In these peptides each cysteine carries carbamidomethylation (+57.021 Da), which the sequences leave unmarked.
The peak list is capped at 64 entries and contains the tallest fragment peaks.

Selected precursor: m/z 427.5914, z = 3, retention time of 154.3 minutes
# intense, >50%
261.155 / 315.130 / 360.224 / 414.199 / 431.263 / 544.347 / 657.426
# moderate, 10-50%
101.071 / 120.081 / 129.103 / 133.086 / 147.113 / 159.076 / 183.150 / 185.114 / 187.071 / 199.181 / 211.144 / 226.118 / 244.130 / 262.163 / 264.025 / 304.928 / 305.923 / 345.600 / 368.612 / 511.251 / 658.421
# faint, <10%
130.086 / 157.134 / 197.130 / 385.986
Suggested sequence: DAQVPIILAVNK
Assignment confidence: firm, 99%
Mods: none; Molecular formula: C58H101N15O17; Intensity explained: 81%; Bond coverage: 10 of 11; From protein: Translation initiation factor IF-2, mitochondrial (MTIF2, P46199); Position in protein: 278-289; Precursor neutral mass: 1279.752 Da
Peak identities:
y1: 147.113
y2: 261.155
y3: 360.224
y4: 431.263
y5: 544.347
y6: 657.426
b2: 187.071
b3: 315.130
b4: 414.199
b5: 511.251
y1-H2O: 129.103
y1-NH3: 130.086
y2-NH3: 244.130
a2: 159.076
int PI-CO: 183.150
int VP: 197.130
int PI: 211.144
imm Q: 101.071

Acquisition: This sample is of Homo sapiens origin. Sample details: material: colorectal tissue, microdissected cells (FFPE); clinical group: normal mucosa. The protease here was trypsin. Fragmentation type: HCD.